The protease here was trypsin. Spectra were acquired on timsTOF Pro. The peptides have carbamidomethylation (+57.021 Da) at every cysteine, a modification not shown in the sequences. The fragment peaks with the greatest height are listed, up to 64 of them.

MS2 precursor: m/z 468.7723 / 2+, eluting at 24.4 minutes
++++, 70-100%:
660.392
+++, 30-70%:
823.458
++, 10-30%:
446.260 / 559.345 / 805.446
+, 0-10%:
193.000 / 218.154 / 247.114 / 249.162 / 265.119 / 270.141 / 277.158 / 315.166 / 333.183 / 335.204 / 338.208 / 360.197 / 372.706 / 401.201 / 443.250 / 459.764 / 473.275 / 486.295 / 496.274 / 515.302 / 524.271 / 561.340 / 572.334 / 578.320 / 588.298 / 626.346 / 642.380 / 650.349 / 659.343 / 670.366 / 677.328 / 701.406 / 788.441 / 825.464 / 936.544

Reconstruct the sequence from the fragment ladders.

A neutral mass of 935.530 Da follows from the precursor at m/z 468.7723 with charge 2+.

y ladder from the C-terminus, baseline water + proton = 19.018:
y2 218.154: +199.136 = perhaps A + K (order unknown)
y3 333.183: +115.029 = D
y4 446.260: +113.077 = L/I
y5 559.345: +113.085 = L/I
y6 660.392: +101.047 = T
y7 823.458: +163.066 = Y
Last y -> MH+ (whole peptide): 113.08 = L/I

Combined: LYTLLD<199.136>. These steps give only the mass of each gap. Leu and Ile weigh the same, so both are written L.

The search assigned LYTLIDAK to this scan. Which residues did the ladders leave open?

- AK: calculated 199.132, observed 199.136
Peptide mass: 935.533 Da (calculated).

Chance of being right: 99%
Matched peaks: 660.392 is y(6); 823.458 is y(7); 559.345 is y(5); 805.446 is y(7)-H2O; 446.260 is y(4); 249.162 is a(2); 642.380 is y(6)-H2O; 333.183 is y(3); 277.158 is b(2); 443.250 is internal-TLID; 218.154 is y(2); 315.166 is y(3)-H2O; 459.764 is parent-H2O^2; 265.119 is internal-YT; 360.197 is b(3)-H2O; 936.544 is parent; 473.275 is b(4)-H2O